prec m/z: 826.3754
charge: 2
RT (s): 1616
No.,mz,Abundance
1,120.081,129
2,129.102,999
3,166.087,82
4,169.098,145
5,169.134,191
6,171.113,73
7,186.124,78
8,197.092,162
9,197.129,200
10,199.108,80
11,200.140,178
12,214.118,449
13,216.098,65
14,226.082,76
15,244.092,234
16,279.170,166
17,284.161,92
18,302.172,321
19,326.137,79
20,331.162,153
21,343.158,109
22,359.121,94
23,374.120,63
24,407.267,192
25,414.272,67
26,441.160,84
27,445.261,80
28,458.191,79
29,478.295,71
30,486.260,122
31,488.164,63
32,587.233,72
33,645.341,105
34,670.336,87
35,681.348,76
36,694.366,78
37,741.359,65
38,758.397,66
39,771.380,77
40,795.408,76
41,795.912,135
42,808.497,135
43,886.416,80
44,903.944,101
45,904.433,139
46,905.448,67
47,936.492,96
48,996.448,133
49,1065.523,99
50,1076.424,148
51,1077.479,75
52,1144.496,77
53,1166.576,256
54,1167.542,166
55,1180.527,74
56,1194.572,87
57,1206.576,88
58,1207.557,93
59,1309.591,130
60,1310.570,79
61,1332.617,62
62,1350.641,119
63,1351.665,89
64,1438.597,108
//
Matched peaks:
  166.087 y1
  279.170 y2
  407.267 y3
  478.295 y4
  694.366 y6
  936.492 y8
  1065.523 y9
  1194.572 y10
  1309.591 y11
  214.118 b2
  343.158 b3
  458.191 b4
  587.233 b5
  197.092 b2-NH3
  326.137 b3-NH3
  441.160 b4-NH3
  186.124 a2
  359.121 internal NED
  374.120 internal EDE
  414.272 internal TAKI
  488.164 internal NEDE
  120.081 F immonium
Rank 1: VNEDEENQDTAKIF 99%
Molecular formula: C69H106N18O29
Theoretical neutral mass: 1650.7373 Da
Error: -0.6 ppm
Share of listed intensity explained: 30%
Backbone bonds with an ion: 10 of 13
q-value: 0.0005
Source protein: Nexilin (NEXN, Q0ZGT2)
Protein positions: 289-302
Precursor neutral mass: 1650.736 Da

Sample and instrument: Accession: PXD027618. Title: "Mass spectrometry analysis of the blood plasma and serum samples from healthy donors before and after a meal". The sample material stems from Homo sapiens. These are peptides measured without any protease digest. Instrument: Q Exactive HF.